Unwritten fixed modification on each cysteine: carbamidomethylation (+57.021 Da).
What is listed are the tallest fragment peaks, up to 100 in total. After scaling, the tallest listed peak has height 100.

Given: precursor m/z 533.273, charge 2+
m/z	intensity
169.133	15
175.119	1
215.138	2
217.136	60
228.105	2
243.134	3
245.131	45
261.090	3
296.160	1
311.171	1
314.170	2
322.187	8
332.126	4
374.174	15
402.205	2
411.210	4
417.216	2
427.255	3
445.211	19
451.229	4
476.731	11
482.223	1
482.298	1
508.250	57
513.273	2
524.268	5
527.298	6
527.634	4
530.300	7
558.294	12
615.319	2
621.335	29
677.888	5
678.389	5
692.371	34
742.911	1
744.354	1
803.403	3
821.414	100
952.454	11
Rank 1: LMEALGEFR
Estimated confidence: almost certain
Modified residues: none
Calculated mass: 1064.5325 Da
Explained intensity: 90%
Ion assignments: 175.119 [y1]; 322.187 [y2]; 451.229 [y3]; 508.250 [y4]; 621.335 [y5]; 311.171 [y5^2]; 692.371 [y6]; 821.414 [y7]; 411.210 [y7^2]; 952.454 [y8]; 476.731 [y8^2]; 245.131 [b2]; 374.174 [b3]; 445.211 [b4]; 558.294 [b5]; 615.319 [b6]; 744.354 [b7]; 803.403 [y7-H2O]; 402.205 [y7-H2O^2]; 217.136 [a2]; 417.216 [a4]; 530.300 [a5]; 524.268 [prec-H2O^2]; 261.090 [int ME]; 296.160 [int EAL-H2O]; 314.170 [int EAL]; 332.126 [int MEA]

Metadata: Experimental condition: run type: standard. The fragments were produced by HCD. The peptides are synthetic standards.